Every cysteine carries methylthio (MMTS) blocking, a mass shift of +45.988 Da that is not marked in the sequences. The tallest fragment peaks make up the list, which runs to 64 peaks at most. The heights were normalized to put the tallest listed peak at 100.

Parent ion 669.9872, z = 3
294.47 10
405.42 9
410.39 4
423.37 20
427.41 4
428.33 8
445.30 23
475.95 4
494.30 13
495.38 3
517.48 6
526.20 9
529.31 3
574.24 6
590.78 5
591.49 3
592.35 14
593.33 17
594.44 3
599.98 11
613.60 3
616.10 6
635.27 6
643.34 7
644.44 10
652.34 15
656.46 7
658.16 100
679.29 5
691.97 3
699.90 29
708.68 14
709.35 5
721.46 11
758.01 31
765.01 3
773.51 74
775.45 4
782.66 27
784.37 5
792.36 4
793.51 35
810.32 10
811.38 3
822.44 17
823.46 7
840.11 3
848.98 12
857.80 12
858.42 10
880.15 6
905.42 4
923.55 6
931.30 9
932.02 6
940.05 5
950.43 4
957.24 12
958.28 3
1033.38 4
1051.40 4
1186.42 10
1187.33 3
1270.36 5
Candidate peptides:
* SGSNVFSMFTQTQVAEFK (prob. 0.99)
Modified residues: none | Intensity explained: 60% | Backbone bonds with an ion: 13 of 17 | Protein match: EF-hand domain-containing protein (BEMITA_LOCUS13021, A0A9P0FA61) | Protein positions: 51-68 | Order not shown by the fragments: S1-V5
Peak labels: y3 (423.37) | y4 (494.30) | y5 (593.33) | y6 (721.46) | y7 (822.44) | y8 (950.43) | y8(2+) (475.95) | y9(2+) (526.20) | y10(2+) (599.98) | y13(2+) (782.66) | b5 (445.30) | b6 (592.35) | b7 (679.29) | b8 (810.32) | b9 (957.24) | b11 (1186.42) | b12(2+) (644.44) | b14(2+) (758.01) | b15(2+) (793.51) | b16(2+) (857.80) | b17(2+) (931.30) | y13-18(2+) (773.51) | b5-17 (428.33) | b6-18 (574.24) | b8-18 (792.36) | b16-18(2+) (848.98) | b13(2+) or y12(2+) (708.68) | y4 iso1 (495.38) | y5 iso1 (594.44) | b8 iso1 (811.38) | y7 iso1 (823.46) | b9 iso1 (958.28) | b11 iso1 (1187.33)

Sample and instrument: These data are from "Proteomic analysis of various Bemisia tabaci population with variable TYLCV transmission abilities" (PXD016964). In terms of species, the sample is from Bemisia tabaci. Experimental condition: material: whole adult insects; medium: cotton seedlings. The enzyme used for digestion was trypsin. The instrument in this experiment was LTQ Orbitrap Velos. Fragment masses are of low resolution, good to about 0.5 m/z.